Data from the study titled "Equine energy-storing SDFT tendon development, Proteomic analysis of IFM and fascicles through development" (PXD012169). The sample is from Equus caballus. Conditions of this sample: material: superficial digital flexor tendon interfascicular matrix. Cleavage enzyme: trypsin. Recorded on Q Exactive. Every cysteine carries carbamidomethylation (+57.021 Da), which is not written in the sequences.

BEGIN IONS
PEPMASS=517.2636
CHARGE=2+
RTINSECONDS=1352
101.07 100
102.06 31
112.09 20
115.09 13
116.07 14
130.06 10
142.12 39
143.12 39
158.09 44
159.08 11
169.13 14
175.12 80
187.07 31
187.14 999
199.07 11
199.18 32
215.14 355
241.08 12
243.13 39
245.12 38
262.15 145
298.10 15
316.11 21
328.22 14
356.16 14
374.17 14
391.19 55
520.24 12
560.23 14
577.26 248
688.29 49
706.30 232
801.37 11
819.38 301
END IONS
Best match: TLLEGEESR, 99%
Precursor error: +3.8 ppm
Matched intensity: 90%
Cleavages seen: 7 of 8
Measured neutral mass: 1032.513 Da
Residues the ladder does not order: T1-L2
Peaks accounted for: imm. E (102.06), imm. R-NH3 (112.09), y1-NH3 (158.09), int. EG-CO (159.08), y1 (175.12), int. EG (187.07), a2 (187.14), b2 (215.14), int. LE (243.13), y2-NH3 (245.12), y2 (262.15), int. EGE-H2O (298.10), int. EGE (316.11), b3 (328.22), y3-NH3 (374.17), y3 (391.19), y4 (520.24), y5-NH3 (560.23), y5 (577.26), y6-H2O (688.29), y6 (706.30), y7-H2O (801.37), y7 (819.38)